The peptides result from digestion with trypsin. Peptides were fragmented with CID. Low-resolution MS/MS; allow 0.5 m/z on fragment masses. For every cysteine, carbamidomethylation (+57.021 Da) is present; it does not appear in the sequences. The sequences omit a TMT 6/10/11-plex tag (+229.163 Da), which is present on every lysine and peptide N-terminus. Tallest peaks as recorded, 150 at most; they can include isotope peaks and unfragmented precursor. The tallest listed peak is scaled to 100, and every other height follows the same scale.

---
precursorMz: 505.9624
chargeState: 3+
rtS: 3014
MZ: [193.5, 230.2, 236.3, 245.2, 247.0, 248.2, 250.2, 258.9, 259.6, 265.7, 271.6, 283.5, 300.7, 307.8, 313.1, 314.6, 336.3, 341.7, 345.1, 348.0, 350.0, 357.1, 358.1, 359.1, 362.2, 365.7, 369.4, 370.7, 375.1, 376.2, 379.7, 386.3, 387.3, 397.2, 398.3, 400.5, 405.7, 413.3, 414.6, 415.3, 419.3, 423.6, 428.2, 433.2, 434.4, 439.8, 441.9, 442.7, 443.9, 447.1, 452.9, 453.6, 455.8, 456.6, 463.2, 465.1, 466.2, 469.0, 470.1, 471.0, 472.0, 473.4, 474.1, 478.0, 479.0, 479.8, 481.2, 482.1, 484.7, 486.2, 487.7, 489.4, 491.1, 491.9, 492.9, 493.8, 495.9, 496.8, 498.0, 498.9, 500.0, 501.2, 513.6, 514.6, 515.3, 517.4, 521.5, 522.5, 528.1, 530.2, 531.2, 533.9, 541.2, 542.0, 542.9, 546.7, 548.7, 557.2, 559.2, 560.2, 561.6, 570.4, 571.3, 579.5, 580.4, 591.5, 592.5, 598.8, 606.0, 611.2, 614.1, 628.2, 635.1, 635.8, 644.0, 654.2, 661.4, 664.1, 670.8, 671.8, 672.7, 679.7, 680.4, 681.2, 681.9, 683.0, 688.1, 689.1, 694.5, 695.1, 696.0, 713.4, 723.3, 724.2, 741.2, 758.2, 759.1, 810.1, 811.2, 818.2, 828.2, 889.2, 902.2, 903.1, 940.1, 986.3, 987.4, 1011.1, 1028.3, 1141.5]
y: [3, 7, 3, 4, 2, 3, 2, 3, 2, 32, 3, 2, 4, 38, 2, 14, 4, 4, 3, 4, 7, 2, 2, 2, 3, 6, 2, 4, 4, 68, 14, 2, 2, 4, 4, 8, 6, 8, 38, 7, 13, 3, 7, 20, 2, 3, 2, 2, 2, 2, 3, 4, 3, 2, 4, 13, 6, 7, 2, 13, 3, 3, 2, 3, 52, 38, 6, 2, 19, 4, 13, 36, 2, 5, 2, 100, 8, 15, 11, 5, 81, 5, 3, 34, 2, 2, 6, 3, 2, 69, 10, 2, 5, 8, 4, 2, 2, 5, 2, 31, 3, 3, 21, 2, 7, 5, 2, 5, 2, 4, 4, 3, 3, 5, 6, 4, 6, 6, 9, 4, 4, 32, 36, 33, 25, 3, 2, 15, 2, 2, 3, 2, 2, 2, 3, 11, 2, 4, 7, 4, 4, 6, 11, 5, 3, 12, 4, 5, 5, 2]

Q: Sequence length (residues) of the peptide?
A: Its length is 10 residues.

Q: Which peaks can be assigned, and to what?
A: 376.2 [y1] | 433.2 [y2] | 530.2 [y3] | 265.7 [y3²⁺] | 661.4 [y4] | 902.2 [y7] | 386.3 [b1] | 307.8 [b3²⁺] | 986.3 [b7] | 493.8 [b7²⁺] | 542.0 [b8²⁺] | 571.3 [b9²⁺] | 419.3 [b6-H2O²⁺] | 484.7 [b7-H2O²⁺] | 379.7 [y5²⁺ or b5²⁺] | 758.2 [y5 or b5] | 500.0 [p-H2O³⁺] | 434.4 [y2+i] | 531.2 [y3+i] | 903.1 [y7+i] | 987.4 [b7+i]

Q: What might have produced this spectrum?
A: RLDGSPMPGK
How sure: firm, 99%

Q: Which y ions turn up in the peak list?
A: y1, y2, y3, y4 and y7.

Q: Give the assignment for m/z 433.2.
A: m/z 433.2 is assigned as y2, that is, the last 2 residues (GK), charge 1+.